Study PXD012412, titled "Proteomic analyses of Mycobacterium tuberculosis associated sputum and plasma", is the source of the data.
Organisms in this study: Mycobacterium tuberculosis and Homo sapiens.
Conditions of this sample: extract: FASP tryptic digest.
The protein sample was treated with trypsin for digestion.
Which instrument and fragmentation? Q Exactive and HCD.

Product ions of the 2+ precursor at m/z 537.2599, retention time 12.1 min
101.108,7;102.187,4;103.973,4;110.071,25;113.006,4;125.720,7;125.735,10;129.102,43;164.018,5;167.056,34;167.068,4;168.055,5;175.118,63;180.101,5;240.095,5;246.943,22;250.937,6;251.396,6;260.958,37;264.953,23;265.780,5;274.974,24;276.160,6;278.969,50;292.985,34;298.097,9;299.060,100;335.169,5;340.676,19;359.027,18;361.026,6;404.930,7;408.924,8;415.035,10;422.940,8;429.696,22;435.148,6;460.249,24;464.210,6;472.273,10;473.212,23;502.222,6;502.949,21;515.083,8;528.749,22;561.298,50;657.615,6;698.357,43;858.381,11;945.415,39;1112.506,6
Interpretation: KSC(cam)HTAVDR [high, 99%]
Formula: C42H72N16O15S; Mass error: -2.9 ppm; Matched intensity: 38%; Backbone bonds with an ion: 6 of 8
Interpreted peaks:
101.108,7 "a1";102.187,4 "n/a";103.973,4 "n/a";110.071,25 "H immonium";113.006,4 "n/a";125.720,7 "n/a";125.735,10 "n/a";129.102,43 "n/a";164.018,5 "n/a";167.056,34 "n/a";167.068,4 "n/a";168.055,5 "n/a";175.118,63 "y1";180.101,5 "n/a";240.095,5 "n/a";246.943,22 "n/a";250.937,6 "n/a";251.396,6 "n/a";260.958,37 "n/a";264.953,23 "n/a";265.780,5 "n/a";274.974,24 "n/a";276.160,6 "n/a";278.969,50 "n/a";292.985,34 "n/a";298.097,9 "n/a";299.060,100 "n/a";335.169,5 "n/a";340.676,19 "y6-H2O++";359.027,18 "n/a";361.026,6 "n/a";404.930,7 "n/a";408.924,8 "n/a";415.035,10 "n/a";422.940,8 "n/a";429.696,22 "y7++";435.148,6 "n/a";460.249,24 "y4";464.210,6 "y8-H2O++";472.273,10 "n/a";473.212,23 "y8++";502.222,6 "n/a";502.949,21 "n/a";515.083,8 "n/a";528.749,22 "parent-NH3++";561.298,50 "y5";657.615,6 "n/a";698.357,43 "y6";858.381,11 "y7";945.415,39 "y8";1112.506,6 "n/a"